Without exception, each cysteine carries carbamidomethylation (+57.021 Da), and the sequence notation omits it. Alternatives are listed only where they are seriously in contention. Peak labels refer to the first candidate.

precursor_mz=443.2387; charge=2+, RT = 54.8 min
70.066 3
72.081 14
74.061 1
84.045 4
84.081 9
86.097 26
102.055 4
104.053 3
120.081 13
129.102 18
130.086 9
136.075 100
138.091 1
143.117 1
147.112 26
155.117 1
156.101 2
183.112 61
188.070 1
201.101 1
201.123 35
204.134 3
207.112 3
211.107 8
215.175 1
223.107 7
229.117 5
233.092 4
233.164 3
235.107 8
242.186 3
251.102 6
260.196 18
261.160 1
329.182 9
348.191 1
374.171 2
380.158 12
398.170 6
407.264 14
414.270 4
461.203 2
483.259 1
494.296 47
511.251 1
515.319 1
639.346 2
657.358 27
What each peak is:
147.11 y1+
260.20 y2+
407.26 y3+
494.30 y4+
657.36 y5+
329.18 y5++
229.12 b2+
129.10 y1-H2O+
130.09 y1-NH3+
242.19 y2-H2O+
639.35 y5-H2O+
211.11 b2-H2O+
374.17 b3-H2O+
461.20 b4-H2O+
102.06 a1+
201.12 a2+
207.11 internal SF-CO
223.11 internal YS-CO
233.09 internal YS-H2O
233.16 internal FL-CO
235.11 internal SF
251.10 internal YS
261.16 internal FL
348.19 internal SFL
380.16 internal YSF-H2O
398.17 internal YSF
511.25 internal YSFL
72.08 immonium V
84.05 immonium E-H2O
84.08 immonium K-NH3
86.10 immonium L/I
120.08 immonium F
136.08 immonium Y
ID: EVYSFLK - 99%
Molecular formula: C43H64N8O12 | Precursor error: -1.7 ppm | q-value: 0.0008 | Organism: Nasonia vitripennis | Order not shown by the fragments: E1-V2

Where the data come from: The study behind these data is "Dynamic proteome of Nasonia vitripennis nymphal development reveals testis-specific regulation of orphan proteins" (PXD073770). Organism(s): Nasonia vitripennis. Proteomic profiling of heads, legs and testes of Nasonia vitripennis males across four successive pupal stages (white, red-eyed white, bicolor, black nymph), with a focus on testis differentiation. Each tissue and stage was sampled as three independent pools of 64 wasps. Digest: trypsin. Data acquired on Q Exactive HF.